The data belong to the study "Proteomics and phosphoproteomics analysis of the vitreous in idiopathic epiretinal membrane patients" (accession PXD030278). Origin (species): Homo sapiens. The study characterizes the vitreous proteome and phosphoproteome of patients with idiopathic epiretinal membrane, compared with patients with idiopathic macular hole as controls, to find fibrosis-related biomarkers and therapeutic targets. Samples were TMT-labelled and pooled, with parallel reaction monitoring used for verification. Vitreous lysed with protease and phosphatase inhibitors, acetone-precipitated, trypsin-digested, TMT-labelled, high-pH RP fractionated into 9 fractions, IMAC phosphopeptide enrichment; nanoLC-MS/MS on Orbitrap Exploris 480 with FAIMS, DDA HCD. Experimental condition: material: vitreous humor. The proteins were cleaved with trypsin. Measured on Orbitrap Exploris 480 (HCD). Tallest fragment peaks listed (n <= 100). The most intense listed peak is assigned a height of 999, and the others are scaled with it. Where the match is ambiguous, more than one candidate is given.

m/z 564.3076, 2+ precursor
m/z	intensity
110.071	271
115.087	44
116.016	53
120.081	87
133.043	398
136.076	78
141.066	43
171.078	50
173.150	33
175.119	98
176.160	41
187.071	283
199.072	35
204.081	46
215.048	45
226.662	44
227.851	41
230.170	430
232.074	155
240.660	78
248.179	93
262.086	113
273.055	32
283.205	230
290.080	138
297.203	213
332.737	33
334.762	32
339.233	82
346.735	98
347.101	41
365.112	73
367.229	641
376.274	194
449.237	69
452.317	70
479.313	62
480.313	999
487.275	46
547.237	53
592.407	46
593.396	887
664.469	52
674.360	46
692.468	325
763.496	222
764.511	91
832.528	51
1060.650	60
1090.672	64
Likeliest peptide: [+229.1629]-HIIVAC[+57.0215]EG, 0.95
Mods: a TMT 6/10/11-plex tag on the N-terminus and carbamidomethylation on C6
Theoretical neutral mass: 1126.6008 Da
Error: -0.1 ppm
Explained intensity: 71%
Ion assignments: y3+ 365.112 | b1+ 367.229 | b2+ 480.313 | b3+ 593.396 | b4+ 692.468 | b4++ 346.735 | b5+ 763.496 | y2-H2O+ 187.071 | y3-H2O+ 347.101 | a1+ 339.233 | a2+ 452.317 | a4+ 664.469 | int AC[+57.0215]-CO 204.081 | int AC[+57.0215] 232.074 | int C[+57.0215]E-CO 262.086 | int C[+57.0215]E 290.080 | immonium H 110.071 | immonium C(cam) 133.043 | tag ion 230.170